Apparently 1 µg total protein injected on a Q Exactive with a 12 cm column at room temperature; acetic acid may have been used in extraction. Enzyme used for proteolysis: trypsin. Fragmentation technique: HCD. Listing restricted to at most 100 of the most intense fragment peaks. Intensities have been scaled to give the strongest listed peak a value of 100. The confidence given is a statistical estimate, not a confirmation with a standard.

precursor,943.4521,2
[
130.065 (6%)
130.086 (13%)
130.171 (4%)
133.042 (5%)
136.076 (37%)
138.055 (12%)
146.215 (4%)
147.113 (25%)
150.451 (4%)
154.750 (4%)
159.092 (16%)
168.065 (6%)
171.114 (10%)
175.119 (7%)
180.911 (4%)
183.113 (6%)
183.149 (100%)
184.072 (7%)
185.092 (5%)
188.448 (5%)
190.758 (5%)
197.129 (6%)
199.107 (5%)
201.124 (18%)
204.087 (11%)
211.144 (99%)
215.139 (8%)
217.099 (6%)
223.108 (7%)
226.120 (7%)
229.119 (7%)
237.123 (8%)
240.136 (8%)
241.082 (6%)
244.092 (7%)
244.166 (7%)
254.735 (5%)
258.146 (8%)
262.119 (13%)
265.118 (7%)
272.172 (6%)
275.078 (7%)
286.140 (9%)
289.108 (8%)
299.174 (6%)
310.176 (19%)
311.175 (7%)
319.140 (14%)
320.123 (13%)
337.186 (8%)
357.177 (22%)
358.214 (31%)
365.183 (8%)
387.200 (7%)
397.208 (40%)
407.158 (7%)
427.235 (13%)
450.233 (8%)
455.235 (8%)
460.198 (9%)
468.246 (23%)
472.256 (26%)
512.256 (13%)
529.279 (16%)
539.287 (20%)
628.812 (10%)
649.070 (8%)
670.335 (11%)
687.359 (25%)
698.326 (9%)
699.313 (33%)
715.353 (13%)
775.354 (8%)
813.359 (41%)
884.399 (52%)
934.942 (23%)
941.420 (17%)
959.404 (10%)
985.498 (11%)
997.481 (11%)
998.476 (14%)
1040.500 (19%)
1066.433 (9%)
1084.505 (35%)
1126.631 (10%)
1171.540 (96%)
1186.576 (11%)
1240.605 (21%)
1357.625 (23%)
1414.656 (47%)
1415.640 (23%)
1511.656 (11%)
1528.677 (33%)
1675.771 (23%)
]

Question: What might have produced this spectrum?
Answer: {"PLFNGWSSLANC[Carbamidomethyl]AASYK": "99%"}

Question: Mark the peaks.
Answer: 130.086 -> y1-17, 133.042 -> imm(C(cam)), 136.076 -> imm(Y), 147.113 -> y1, 159.092 -> imm(W), 183.113 -> int. SL-18, 183.149 -> a2, 201.124 -> int. SL, 211.144 -> b2, 262.119 -> int. FN, 299.174 -> int. LAN, 310.176 -> y2, 319.140 -> int. FNG, 358.214 -> b3, 397.208 -> y3, 450.233 -> y4-18, 455.235 -> b4-17, 468.246 -> y4, 472.256 -> b4, 512.256 -> b5-17, 529.279 -> b5, 539.287 -> y5, 687.359 -> a6, 698.326 -> b6-17, 699.313 -> y6, 715.353 -> b6, 813.359 -> y7, 884.399 -> y8, 934.942 -> prec-17(2+), 997.481 -> y9, 1084.505 -> y10, 1171.540 -> y11, 1357.625 -> y12, 1414.656 -> y13, 1511.656 -> y14-17, 1528.677 -> y14, 1675.771 -> y15

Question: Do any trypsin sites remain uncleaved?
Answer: None were missed.

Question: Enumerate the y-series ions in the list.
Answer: y1, y2, y3, y4, y5, y6, y7, y8, y9, y10, y11, y12, y13, y14 and y15.

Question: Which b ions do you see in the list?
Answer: b2, b3, b4, b5 and b6.